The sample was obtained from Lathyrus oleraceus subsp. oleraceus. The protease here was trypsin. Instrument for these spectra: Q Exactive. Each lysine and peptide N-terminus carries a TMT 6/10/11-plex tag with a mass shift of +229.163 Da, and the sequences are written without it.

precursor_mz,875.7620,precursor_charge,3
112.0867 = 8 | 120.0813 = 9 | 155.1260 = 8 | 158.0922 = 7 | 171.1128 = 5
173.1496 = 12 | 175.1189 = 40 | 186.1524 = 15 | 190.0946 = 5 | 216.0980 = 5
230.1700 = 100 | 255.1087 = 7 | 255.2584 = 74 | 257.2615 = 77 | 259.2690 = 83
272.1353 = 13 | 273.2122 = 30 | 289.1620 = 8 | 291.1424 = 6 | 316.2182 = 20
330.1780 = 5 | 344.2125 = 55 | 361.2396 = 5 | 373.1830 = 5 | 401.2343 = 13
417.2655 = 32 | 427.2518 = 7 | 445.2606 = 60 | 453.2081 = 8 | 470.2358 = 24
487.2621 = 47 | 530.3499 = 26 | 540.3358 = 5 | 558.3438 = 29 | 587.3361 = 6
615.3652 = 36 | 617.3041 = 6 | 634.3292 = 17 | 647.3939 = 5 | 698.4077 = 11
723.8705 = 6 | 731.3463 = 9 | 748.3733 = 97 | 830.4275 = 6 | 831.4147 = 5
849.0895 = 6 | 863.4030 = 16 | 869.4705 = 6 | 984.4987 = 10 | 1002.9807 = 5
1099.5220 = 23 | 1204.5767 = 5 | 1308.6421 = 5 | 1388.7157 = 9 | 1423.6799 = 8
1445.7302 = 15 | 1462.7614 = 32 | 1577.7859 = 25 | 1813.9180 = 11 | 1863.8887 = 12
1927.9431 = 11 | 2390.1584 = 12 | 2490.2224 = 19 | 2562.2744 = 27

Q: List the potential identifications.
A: NTLGM(ox)GNDDQNKDNFPTNR (confidence 0.99)

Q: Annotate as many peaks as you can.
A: y(1) (175.12), y(2) (289.16), y(4) (487.26), y(5) (634.33), y(6) (748.37), y(7) (863.40), y(10) (1462.76), y(11) (1577.79), y(14) (1863.89), b(1) (344.21), b(2) (445.26), b(3) (558.34), b(4) (615.37), y(1)-NH3 (158.09), y(2)-NH3 (272.14), y(3)-NH3 (373.18), y(4)-NH3 (470.24), y(5)-NH3 (617.30), y(6)-NH3 (731.35), y(10)-NH3 (1445.73), b(2)-H2O (427.25), b(3)-H2O (540.34), b(5)-CH4SO (698.41), b(7)-CH4SO (869.47), b(8)-CH4SO (984.50), b(9)-CH4SO (1099.52), b(13)-CH4SO (1813.92), b(14)-CH4SO (1927.94), a(1) (316.22), a(2) (417.27), a(3) (530.35), int. LG (171.11), int. TN (216.10), int. NKD (587.34), imm. R-NH3 (112.09), imm. F (120.08), intact tag (230.17)

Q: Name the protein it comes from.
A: Uncharacterized protein (KIW84_077066, A0A9D4VZR4, Pisum sativum), residues 125 to 143.

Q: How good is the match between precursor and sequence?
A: Compared with the calculated m/z (875.7624), the error amounts to -0.5 ppm.

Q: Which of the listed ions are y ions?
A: y1, y2, y4, y5, y6, y7, y10, y11 and y14.

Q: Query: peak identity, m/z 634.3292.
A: m/z 634.3292 is identified as y(5), representing the last 5 residues (FPTNR), charge 1+.